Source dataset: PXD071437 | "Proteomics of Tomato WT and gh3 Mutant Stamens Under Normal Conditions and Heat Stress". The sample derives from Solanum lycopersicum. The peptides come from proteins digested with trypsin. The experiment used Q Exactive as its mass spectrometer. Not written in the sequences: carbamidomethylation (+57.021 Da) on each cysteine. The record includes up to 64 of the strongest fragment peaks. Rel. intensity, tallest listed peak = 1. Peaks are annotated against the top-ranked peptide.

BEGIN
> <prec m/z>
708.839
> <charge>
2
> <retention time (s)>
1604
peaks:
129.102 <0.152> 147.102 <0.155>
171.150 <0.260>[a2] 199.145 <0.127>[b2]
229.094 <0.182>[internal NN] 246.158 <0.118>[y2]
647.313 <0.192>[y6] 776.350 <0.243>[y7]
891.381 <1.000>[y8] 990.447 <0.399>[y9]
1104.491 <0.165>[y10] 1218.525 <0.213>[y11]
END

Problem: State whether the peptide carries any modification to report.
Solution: Modifications to report: none.

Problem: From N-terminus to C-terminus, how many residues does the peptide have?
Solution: Peptide length = 13 residues.

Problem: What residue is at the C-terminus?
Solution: R, that is, arginine.

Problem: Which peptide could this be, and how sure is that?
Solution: VVNNVDEANSEAR 99%

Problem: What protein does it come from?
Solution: Uncharacterized protein (LOC101258912, A0A3Q7F8Y5), residues 1215 to 1227.

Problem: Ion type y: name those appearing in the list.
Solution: y2, y6, y7, y8, y9, y10 and y11.

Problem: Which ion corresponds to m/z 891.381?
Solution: The ion y8 gives the peak at m/z 891.381; it corresponds to the last 8 residues (DEANSEAR), charge 1+.

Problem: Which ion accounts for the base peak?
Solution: Ion y8 is the peak at m/z 891.381: the last 8 residues (DEANSEAR), charge 1+.